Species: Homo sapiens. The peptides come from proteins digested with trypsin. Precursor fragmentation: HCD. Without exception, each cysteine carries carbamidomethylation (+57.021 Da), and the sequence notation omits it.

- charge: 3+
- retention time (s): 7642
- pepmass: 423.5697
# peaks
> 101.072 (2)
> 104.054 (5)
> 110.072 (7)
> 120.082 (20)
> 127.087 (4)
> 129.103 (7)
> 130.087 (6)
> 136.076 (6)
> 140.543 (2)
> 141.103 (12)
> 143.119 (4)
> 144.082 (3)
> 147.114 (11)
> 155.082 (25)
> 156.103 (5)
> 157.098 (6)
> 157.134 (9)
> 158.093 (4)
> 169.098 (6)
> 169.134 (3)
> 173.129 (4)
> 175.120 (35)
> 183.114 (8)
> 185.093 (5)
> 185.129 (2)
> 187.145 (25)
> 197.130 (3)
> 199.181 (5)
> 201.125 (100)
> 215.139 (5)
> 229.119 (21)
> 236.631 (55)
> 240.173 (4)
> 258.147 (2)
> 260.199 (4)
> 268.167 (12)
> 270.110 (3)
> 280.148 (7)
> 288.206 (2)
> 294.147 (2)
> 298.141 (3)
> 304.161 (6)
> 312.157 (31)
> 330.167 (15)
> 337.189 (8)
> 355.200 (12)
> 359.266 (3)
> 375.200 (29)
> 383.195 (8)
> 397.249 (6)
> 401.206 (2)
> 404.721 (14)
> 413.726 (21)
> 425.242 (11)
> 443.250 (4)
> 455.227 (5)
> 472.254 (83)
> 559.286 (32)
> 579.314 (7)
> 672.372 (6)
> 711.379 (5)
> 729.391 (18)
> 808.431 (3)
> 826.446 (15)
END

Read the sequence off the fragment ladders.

For precursor m/z 423.5697 and charge 3+: neutral mass 1267.687 Da.

y ladder as read from the C-terminus, with water plus a proton (19.018) as the base:
y1 175.120: +156.102 = R
y2 304.161: +129.041 = E
y3 375.200: +71.039 = A
y4 472.254: +97.054 = P
y5 559.286: +87.032 = S
y6 672.372: +113.086 = L/I
y7 729.391: +57.019 = G
y8 826.446: +97.055 = P
Last y -> MH+ (whole peptide): 442.25 = a stretch that the mass alone does not identify

The b ions, taken from the N-terminus, build up from a proton (1.007):
b2 229.119: +228.112 = a gap that could be D + L/I, or E + V, or M + P
b3 330.167: +101.048 = T
b4 443.250: +113.083 = L/I

So far the sequence reads (228.112 Da)TLPGLSPAER, with masses in place of the unread parts. Leu and Ile weigh the same, so both are written L.

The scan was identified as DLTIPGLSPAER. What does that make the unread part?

DL weighs 228.111, for the gap of 228.112.
Peptide mass: 1267.677 Da (calculated).

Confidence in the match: almost certain, 99%
Peak assignments: 201.125 = a2 | 472.254 = y4 | 236.631 = y4++ | 175.120 = y1 | 559.286 = y5 | 312.157 = b3-H2O | 375.200 = y3 | 187.145 = internal-LT-CO | 155.082 = internal-PG | 413.726 = y8++ | 229.119 = b2 | 729.391 = y7 | 330.167 = b3 | 826.446 = y8 | 404.721 = y8-H2O++ | 141.103 = internal-PA-CO | 268.167 = internal-IPG | 355.200 = internal-PGLS | 425.242 = b4-H2O | 280.148 = y5++ | 579.314 = b6-H2O | 169.098 = internal-PA | 157.098 = internal-SP-CO | 304.161 = y2 | 672.372 = y6 | 455.227 = y4-NH3 | 185.093 = internal-SP | 215.139 = internal-LT | 711.379 = y7-H2O | 158.093 = y1-NH3 | 127.087 = internal-PG-CO | 443.250 = b4 | 298.141 = internal-PAE | 808.431 = y8-H2O | 197.130 = internal-LT-H2O | 258.147 = internal-GLS